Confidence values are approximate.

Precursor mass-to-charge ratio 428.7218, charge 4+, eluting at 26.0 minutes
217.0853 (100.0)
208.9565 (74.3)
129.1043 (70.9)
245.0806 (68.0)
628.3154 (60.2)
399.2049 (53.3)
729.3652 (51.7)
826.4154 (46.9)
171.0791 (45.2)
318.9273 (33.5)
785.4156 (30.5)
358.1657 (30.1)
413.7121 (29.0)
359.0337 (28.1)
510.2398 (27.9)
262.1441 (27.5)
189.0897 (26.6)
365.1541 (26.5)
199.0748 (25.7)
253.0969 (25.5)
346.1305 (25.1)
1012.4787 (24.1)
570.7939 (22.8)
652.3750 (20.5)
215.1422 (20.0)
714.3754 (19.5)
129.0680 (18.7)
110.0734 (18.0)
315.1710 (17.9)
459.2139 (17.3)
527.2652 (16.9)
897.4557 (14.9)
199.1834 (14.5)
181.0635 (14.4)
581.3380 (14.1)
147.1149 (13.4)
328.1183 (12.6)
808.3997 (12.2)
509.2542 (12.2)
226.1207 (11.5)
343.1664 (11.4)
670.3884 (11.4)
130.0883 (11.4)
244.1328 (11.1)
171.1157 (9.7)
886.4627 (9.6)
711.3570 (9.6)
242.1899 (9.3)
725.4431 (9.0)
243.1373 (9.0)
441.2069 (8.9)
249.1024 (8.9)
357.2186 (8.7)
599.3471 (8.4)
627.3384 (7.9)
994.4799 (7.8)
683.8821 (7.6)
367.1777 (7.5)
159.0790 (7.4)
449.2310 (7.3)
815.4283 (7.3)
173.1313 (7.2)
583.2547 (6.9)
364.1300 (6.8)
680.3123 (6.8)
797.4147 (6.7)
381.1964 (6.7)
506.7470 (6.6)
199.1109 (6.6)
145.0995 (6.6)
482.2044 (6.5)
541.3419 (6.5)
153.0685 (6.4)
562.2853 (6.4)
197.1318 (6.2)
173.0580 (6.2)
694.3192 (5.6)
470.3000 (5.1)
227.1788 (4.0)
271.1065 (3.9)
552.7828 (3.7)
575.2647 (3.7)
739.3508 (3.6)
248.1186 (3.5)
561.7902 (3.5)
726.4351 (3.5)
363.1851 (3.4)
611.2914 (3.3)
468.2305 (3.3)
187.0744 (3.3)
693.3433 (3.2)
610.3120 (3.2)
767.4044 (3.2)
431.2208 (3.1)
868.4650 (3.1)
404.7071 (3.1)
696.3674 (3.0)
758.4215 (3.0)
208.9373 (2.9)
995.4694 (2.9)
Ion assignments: imm H = 110.0734; y1-H2O = 129.1043; y1-NH3 = 130.0883; y1 = 147.1149; DA-CO internal = 159.0790; PT-CO internal = 171.1157; DA internal = 187.0744; a2 = 189.0897; b2-H2O = 199.0748; PT internal = 199.1109; LI-CO internal = 199.1834; EL-CO internal = 215.1422; b2 = 217.0853; LI internal = 227.1788; IK internal = 242.1899; EL internal = 243.1373; y2-H2O = 244.1328; DE internal = 245.0806; HD internal = 253.0969; y2 = 262.1441; KDA internal = 315.1710; b3-H2O = 328.1183; b3 = 346.1305; IKD internal = 357.2186; DEL internal = 358.1657; TQH internal = 367.1777; y3-H2O = 381.1964; y3 = 399.2049; y7-H2O(2+) = 404.7071; y7(2+) = 413.7121; a4 = 431.2208; b4-H2O = 441.2069; y8(2+) = 449.2310; b4 = 459.2139; TTQH internal = 468.2305; TQHD internal = 482.2044; y9(2+) = 506.7470; y4-H2O = 509.2542; y4-NH3 = 510.2398; y4 = 527.2652; y10-H2O(2+) = 561.7902; y10-NH3(2+) = 562.2853; y10(2+) = 570.7939; y5-NH3 = 611.2914; y11(2+) = 627.3384; y5 = 628.3154; PTTQHD internal = 680.3123; y12(2+) = 683.8821; y6-H2O = 711.3570; y6 = 729.3652; b7-H2O = 797.4147; y7-H2O = 808.3997; b7 = 815.4283; y7 = 826.4154; b8 = 886.4627; y8 = 897.4557; y9-H2O = 994.4799; y9 = 1012.4787
Possible sequences:
  TDELIKDAPTTQHDK: secure, 99%
Intensity explained: 69%
Backbone bonds with an ion: 13 of 14
Taxon: Homo sapiens
Stretches of unproven order: T1-D2

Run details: This one is from Homo sapiens. Protease used: trypsin. Peptide fragmentation: HCD.